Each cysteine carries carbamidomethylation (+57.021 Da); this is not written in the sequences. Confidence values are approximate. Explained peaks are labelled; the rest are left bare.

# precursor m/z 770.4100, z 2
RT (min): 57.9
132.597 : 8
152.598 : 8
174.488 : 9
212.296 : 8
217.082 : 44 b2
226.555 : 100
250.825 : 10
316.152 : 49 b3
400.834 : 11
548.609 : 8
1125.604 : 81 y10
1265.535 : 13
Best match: SEVVPANILQAQRD
How sure: toss-up, 60%
Could also be: none of these (toss-up, 40%)

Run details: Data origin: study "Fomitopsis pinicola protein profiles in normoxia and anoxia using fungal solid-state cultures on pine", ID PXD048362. The sample under study is from Fomitopsis pinicola. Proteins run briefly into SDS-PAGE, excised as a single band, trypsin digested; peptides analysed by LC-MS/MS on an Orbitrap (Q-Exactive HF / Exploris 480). Cleavage enzyme: trypsin. For these measurements the instrument was Orbitrap Exploris 480.